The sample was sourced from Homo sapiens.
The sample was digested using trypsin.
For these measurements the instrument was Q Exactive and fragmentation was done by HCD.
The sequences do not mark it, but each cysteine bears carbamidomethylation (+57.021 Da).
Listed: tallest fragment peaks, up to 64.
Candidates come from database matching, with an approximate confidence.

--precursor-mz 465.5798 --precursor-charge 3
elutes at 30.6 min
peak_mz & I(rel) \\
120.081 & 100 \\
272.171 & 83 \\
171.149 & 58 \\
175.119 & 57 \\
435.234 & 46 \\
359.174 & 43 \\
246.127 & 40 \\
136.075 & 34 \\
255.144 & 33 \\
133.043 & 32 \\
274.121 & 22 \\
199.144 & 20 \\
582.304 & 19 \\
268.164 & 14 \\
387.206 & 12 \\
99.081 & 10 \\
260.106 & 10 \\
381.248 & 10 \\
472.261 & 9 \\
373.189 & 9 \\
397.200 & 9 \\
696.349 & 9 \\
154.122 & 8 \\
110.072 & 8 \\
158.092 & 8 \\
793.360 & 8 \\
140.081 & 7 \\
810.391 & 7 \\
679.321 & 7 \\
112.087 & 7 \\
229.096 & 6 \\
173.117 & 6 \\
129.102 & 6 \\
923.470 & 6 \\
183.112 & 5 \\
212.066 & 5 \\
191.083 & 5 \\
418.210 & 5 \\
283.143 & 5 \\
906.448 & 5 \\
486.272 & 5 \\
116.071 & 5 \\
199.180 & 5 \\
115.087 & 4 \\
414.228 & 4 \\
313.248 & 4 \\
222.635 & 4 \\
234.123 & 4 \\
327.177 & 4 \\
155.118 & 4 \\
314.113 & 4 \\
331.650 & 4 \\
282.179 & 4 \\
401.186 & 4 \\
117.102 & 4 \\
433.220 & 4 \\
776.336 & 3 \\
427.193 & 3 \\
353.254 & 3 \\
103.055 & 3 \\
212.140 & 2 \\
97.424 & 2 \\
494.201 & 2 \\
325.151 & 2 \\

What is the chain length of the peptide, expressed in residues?
Residues: 11.

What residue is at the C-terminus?
R = arginine.

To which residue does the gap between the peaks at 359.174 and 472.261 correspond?
gap=113.087; residue=leucine or isoleucine (L/I); residue mass=113.084

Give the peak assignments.
imm. R-NH3 = 112.087; imm. F = 120.081; imm. C(cam) = 133.043; imm. Y = 136.075; y1-NH3 = 158.092; a2 = 171.149; y1 = 175.119; b2 = 199.144; int. CL-CO = 246.127; y2-NH3 = 255.144; int. VC = 260.106; y2 = 272.171; int. CL = 274.121; y4-NH3^2 = 283.143; b3 = 359.174; int. VCL = 373.189; int. CLL = 387.206; y3-NH3 = 418.210; y3 = 435.234; b4 = 472.261; int. VCLL = 486.272; y4 = 582.304; y5-NH3 = 679.321; y5 = 696.349; y6-NH3 = 793.360; y6 = 810.391; y7-NH3 = 906.448; y7 = 923.470

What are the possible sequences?
VVCLLNNFYPR - 99%

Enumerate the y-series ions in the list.
y1, y2, y3, y4, y5, y6 and y7.

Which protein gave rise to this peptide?
Immunoglobulin kappa constant (IGKC, P01834), residues 25 to 35 (shared; other genes: 1).

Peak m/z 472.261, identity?
At m/z 472.261: b4, corresponding to the first 4 residues (VVCL), charge 1+.